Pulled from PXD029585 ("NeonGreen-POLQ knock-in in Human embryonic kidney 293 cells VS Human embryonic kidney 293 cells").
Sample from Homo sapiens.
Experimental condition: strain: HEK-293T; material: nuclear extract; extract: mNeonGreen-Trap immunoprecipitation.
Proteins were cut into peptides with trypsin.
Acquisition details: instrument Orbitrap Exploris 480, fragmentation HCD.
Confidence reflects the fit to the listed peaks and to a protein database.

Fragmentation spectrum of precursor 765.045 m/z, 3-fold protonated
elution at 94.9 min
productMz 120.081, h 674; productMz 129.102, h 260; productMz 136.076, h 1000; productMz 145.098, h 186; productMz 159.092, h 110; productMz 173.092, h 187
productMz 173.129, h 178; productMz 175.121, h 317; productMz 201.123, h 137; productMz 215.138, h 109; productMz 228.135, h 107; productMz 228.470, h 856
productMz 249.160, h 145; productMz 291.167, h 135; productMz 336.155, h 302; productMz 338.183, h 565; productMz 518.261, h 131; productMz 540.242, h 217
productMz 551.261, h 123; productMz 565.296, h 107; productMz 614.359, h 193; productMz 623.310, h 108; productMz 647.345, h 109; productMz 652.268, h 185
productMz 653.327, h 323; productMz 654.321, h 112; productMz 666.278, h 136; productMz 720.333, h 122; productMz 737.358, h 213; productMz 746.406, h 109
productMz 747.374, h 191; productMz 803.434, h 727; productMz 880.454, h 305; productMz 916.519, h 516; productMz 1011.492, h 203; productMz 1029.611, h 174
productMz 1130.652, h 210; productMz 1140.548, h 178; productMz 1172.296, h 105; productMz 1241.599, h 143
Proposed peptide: TAYISIQQFTEMNLLSDYR
Estimated probability: 99%
Next best: -
Molecular formula: C102H157N25O33S
Theoretical neutral mass: 2292.1096 Da
Precursor neutral mass: 2292.113 Da
Assignments:
175.121 y(1)
338.183 y(2)
540.242 y(4)
653.327 y(5)
880.454 y(7)
1011.492 y(8)
1140.548 y(9)
1241.599 y(10)
173.092 b(2)
336.155 b(3)
518.261 b(5)-H2O
145.098 a(2)
173.129 internal IS-CO
201.123 internal IS
228.135 internal NL
120.081 Imm-F
136.076 Imm-Y